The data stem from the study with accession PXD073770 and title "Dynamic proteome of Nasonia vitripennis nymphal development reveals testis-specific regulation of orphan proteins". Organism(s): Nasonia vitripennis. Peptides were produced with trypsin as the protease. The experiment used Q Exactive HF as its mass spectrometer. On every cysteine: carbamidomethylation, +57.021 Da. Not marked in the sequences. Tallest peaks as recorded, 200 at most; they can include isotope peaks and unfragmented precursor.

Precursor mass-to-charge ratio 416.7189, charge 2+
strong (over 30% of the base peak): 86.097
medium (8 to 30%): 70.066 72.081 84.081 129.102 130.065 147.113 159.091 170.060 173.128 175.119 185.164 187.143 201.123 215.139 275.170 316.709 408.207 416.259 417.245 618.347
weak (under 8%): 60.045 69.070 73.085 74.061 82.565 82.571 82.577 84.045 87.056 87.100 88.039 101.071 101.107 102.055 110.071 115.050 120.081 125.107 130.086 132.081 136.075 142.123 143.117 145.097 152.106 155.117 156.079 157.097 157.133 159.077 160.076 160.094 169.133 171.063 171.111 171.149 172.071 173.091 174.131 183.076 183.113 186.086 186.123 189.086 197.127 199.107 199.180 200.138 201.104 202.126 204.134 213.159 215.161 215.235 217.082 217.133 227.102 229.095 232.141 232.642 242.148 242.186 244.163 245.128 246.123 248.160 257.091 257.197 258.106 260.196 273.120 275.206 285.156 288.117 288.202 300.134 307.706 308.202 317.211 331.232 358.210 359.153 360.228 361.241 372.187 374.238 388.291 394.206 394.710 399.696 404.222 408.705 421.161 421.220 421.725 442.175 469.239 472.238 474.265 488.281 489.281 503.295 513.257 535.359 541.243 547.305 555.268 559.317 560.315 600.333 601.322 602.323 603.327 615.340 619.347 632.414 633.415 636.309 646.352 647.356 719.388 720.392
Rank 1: WSANVAGK, probability 99%
Modifications: none | Elemental formula: C37H57N11O11 | Mass error: -0.8 ppm | Intensity explained: 24% | From protein: Laminin subunit gamma-1 (A0A7M7G9M7) | Position in protein: 526-533 | Protein's organism: Nasonia vitripennis | Precursor neutral mass: 831.423 Da | Order taken from the database: none
Interpreted peaks: 60.045: imm S | 72.081: imm V | 73.085: imm V M+1 | 84.081: imm K-NH3 | 87.056: imm N | 101.107: imm K | 129.102: y1-H2O | 130.086: y1-NH3 | 147.113: y1 | 159.091: imm W | 160.094: imm W M+1 | 186.123: y2-H2O | 204.134: y2 | 246.123: a2 | 275.170: y3 | 374.238: y4 | 408.207: parent-NH3^2 | 408.705: parent-NH3^2 M+1 | 488.281: y5 | 489.281: y5 M+1 | 541.243: b5-NH3 | 559.317: y6 | 560.315: y6 M+1 | 646.352: y7 | 647.356: y7 M+1
Probable second peptide in the scan: ITASEALK/2 at m/z 416.74, with 215.139: b2 | 260.196: y2 | 331.232: y3 | 547.305: y5 | 618.347: y6 | 719.388: y7